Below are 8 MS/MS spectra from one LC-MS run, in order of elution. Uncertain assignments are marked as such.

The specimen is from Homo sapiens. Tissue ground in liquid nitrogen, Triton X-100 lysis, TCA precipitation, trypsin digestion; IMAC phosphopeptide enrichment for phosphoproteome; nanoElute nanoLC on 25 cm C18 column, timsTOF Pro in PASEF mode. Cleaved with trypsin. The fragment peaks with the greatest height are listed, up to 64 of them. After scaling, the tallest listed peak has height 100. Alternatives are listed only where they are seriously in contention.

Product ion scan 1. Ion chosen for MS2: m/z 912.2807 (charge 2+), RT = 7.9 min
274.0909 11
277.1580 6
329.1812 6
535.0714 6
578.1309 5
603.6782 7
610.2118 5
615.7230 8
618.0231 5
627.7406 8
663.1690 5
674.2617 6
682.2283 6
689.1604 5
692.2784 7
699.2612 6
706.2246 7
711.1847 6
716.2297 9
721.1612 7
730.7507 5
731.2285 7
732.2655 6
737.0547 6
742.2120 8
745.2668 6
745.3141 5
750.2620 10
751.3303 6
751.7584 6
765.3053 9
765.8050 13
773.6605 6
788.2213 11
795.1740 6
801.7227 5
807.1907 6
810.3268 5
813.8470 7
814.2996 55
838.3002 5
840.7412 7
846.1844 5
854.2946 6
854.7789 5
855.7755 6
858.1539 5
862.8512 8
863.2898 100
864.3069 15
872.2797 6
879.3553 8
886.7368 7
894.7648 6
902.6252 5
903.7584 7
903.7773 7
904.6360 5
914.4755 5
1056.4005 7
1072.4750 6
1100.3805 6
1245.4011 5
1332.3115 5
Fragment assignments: 879.3553 is y7+, 329.1812 is b3+, 663.1690 is b5+, 1332.3115 is b10+, 863.2898 is parent-H3PO4++, 903.7584 is parent-NH3++
Ranking:
#1 KAES[Phospho]S[Phospho]S[Phospho]DEEEESEK, probability 30%

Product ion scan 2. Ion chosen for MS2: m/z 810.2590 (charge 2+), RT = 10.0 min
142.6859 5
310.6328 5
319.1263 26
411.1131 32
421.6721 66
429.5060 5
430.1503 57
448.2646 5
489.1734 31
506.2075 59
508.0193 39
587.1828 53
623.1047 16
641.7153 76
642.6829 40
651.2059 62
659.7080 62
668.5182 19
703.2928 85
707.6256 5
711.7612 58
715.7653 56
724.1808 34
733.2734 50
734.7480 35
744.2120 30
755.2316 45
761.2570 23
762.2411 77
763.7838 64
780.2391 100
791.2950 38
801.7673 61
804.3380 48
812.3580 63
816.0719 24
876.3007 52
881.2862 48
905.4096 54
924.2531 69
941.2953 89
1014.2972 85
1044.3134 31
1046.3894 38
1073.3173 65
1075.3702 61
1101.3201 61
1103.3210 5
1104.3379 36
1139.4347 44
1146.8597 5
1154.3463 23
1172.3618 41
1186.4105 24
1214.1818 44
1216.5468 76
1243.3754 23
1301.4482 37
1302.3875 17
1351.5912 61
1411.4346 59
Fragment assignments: 319.1263 is y3+, 489.1734 is b4+, 1014.2972 is b8+, 1101.3201 is b9+, 1172.3618 is b10+, 430.1503 is y4-H2O+, 1243.3754 is y11-NH3+, 1154.3463 is b10-H2O+, 1411.4346 is b12-H2O+, 801.7673 is parent-NH3++
Ranking:
#1 ETEEQDS[Phospho]DSAEQGD, probability 30%
#2 ETEEQDSDS[Phospho]AEQGD, probability 20%
The fragments leave the site open.

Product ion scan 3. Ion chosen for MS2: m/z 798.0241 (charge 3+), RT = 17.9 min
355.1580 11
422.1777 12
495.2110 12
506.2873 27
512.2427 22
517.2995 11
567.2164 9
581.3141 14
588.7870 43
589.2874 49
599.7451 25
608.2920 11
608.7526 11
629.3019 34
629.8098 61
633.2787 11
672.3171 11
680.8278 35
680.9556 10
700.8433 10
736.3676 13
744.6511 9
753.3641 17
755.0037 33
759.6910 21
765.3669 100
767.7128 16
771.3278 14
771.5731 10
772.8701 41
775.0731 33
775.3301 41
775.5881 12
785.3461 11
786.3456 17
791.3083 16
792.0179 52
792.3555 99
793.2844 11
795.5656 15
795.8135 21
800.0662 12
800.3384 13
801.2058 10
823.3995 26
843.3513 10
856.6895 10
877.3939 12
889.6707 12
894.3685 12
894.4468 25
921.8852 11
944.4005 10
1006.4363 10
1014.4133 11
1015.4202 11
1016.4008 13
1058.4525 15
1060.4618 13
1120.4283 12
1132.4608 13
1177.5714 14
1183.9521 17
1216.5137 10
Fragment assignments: 506.2873 is y4+, 736.3676 is y6+, 823.3995 is y7+, 894.4468 is y8+, 588.7870 is y11++, 680.8278 is y13++, 772.8701 is y15++, 1216.5137 is b11+, 608.7526 is b11++, 785.3461 is b15++, 672.3171 is y13-NH3++, 1014.4133 is b9-H2O+, 599.7451 is b11-H2O++, 608.2920 is b12-H3PO4++, 700.8433 is b14-H3PO4++, 765.3669 is parent-H3PO4+++, 792.0179 is parent-H2O+++, 792.3555 is parent-NH3+++, 589.2874 is y11++ isotope, 1015.4202 is b9-H2O+ isotope
Ranking:
#1 EPRPNSS[Phospho]PSPSPGQASETPHPR, probability 65%
#2 EPRPNS[Phospho]SPSPSPGQASETPHPR, probability 25%
The fragments leave the site open.
Organism: Homo sapiens

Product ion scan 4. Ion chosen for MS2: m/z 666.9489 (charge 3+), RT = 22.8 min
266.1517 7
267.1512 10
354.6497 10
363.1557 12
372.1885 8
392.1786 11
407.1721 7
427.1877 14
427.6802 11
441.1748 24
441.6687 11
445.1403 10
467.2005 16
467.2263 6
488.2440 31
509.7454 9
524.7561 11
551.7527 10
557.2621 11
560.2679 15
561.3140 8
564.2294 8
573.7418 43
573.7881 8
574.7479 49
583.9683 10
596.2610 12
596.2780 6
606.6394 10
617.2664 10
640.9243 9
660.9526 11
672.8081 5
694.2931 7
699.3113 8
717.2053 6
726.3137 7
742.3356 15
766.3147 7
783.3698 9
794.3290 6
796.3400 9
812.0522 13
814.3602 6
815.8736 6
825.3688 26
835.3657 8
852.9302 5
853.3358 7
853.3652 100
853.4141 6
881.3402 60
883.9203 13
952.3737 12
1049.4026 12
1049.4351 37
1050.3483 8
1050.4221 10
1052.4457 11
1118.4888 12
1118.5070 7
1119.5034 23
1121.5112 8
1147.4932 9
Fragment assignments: 488.2440 is y4+, 881.3402 is y7+, 441.1748 is y7++, 952.3737 is y8+, 1049.4351 is y9+, 573.7418 is y10++, 467.2263 is b4+, 596.2610 is b5+, 363.1557 is b6++, 853.3652 is b7+, 427.1877 is b7++, 1118.5070 is b10+, 672.8081 is b12++, 557.2621 is y5-H3PO4+, 783.3698 is y7-H3PO4+, 392.1786 is y7-H3PO4++, 524.7561 is y10-H3PO4++, 835.3657 is b7-H2O+, 467.2005 is b8-NH3++, 825.3688 is a7+, 660.9526 is parent-H2O+++
Ranking:
#1 SHLEEEQPPAPES[Phospho]PESR, probability 99%
Mods: phosphorylation on S13 | Calculated monoisotopic mass: 1997.8368 Da | Explained intensity: 52% | Bond coverage: 9 of 16 | Organism: Homo sapiens

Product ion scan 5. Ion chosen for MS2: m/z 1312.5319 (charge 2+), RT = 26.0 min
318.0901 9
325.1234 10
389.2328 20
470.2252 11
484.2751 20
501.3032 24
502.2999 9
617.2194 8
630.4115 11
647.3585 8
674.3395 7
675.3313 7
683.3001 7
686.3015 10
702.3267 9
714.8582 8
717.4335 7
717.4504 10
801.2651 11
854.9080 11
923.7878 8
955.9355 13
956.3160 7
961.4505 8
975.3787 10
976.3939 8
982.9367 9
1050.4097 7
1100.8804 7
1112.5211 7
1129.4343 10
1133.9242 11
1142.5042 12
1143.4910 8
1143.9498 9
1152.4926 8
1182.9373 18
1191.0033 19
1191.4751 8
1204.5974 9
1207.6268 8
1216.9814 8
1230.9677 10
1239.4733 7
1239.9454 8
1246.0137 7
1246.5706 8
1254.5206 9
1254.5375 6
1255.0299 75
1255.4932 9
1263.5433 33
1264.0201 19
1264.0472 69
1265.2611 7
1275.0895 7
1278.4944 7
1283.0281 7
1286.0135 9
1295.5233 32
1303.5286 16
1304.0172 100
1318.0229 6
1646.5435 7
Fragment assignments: 389.2328 is y3+, 630.4115 is y5+, 717.4504 is y6+, 1204.5974 is y10+, 1191.0033 is y20++, 1182.9373 is b20++, 1239.4733 is b21++, 854.9080 is y14-NH3++, 955.9355 is y16-NH3++, 801.2651 is b8-H3PO4+, 1646.5435 is b14-NH3+, 1133.9242 is b20-H3PO4++, 1230.9677 is b21-NH3++, 1263.5433 is parent-H3PO4++, 1303.5286 is parent-H2O++, 1304.0172 is parent-NH3++, 318.0901 is internal DSD, 1264.0472 is parent-H3PO4++ isotope
Ranking:
#1 QN[Deamidated]GS[Phospho]NDSDRYSDNEEDSKIELK, probability 35%
#2 QNGS[Phospho]N[Deamidated]DSDRYSDNEEDSKIELK, probability 30%

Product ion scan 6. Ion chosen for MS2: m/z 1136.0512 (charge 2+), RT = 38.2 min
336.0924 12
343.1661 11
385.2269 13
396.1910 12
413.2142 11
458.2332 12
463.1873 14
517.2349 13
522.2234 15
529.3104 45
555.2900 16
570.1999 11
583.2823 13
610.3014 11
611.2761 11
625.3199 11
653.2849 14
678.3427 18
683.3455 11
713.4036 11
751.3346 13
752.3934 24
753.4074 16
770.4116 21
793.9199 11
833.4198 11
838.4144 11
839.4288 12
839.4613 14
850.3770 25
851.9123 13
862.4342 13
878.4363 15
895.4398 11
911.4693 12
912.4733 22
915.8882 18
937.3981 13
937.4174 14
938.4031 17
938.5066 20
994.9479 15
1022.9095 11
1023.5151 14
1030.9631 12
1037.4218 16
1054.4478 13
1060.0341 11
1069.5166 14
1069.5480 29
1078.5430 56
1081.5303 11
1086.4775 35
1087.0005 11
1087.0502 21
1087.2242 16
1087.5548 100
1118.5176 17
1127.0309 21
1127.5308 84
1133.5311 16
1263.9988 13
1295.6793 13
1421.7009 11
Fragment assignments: 529.3104 is y5+, 850.3770 is y8+, 937.4174 is y9+, 413.2142 is b4+, 878.4363 is b9+, 1421.7009 is b15+, 752.3934 is y8-H3PO4+, 839.4288 is y9-H3PO4+, 1295.6793 is y14-H3PO4+, 396.1910 is b4-NH3+, 610.3014 is b7-H2O+, 611.2761 is b7-NH3+, 1133.5311 is b12-NH3+, 1087.0502 is parent-H3PO4++, 1127.0309 is parent-H2O++, 1127.5308 is parent-NH3++
Ranking:
#1 QGNLASGLHSNAIASPGS[Phospho]PSLGR, probability 55%

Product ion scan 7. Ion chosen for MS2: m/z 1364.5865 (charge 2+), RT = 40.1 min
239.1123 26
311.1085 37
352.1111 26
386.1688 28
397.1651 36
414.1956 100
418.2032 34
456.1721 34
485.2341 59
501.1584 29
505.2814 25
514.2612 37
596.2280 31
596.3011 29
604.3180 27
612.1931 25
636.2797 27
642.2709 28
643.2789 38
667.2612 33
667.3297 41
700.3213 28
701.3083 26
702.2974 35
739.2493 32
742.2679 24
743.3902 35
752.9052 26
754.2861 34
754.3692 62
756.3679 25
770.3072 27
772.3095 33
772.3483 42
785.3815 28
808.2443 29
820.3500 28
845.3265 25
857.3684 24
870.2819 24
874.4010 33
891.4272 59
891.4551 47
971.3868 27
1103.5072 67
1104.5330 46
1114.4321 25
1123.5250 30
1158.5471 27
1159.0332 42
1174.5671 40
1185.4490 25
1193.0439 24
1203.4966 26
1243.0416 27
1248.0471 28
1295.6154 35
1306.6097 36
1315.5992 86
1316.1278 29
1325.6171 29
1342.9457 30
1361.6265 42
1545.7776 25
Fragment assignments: 667.3297 is y5+, 754.3692 is y6+, 891.4272 is y7+, 1103.5072 is y9+, 1174.5671 is y10+, 1158.5471 is y22++, 612.1931 is b6+, 870.2819 is b8+, 874.4010 is y7-NH3+, 1193.0439 is y23-H3PO4++, 386.1688 is b5-H3PO4+, 643.2789 is b7-H3PO4+, 772.3095 is b8-H3PO4+, 1315.5992 is parent-H3PO4++
Ranking:
#1 TGSS[Phospho]AQEEASGVALGEAPDHSYESLR, probability 55%
#2 T[Phospho]GSSAQEEASGVALGEAPDHSYESLR, probability 20%
#3 TGS[Phospho]SAQEEASGVALGEAPDHSYESLR, probability 15%
The fragments leave the site open.
Organism: Homo sapiens

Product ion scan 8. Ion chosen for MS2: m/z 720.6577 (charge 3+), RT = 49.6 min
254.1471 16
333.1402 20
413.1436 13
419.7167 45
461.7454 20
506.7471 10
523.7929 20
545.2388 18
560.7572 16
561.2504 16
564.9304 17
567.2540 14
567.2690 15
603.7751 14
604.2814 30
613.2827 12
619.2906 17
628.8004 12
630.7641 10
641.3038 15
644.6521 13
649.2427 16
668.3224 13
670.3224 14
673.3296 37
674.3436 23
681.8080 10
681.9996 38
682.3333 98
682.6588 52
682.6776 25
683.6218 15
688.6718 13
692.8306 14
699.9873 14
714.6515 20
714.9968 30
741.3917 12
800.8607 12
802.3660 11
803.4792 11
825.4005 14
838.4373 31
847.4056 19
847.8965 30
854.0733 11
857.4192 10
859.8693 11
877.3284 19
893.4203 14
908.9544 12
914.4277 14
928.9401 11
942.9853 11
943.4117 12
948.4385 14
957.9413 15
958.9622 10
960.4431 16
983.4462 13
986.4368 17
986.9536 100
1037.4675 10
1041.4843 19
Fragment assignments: 741.3917 is y7+, 838.4373 is y8+, 419.7167 is y8++, 560.7572 is y10++, 914.4277 is y16++, 957.9413 is y17++, 986.4368 is y18++, 333.1402 is b4+, 561.2504 is b6+, 847.8965 is y15-H2O++, 908.9544 is y17-H3PO4++, 714.6515 is parent-H2O+++, 714.9968 is parent-NH3+++
Ranking:
#1 STGSDLGHWVT[Phospho]TPPDIPGSR, probability 20%
#2 STGSDLGHWVTT[Phospho]PPDIPGSR, probability 15%
The fragments leave the site open.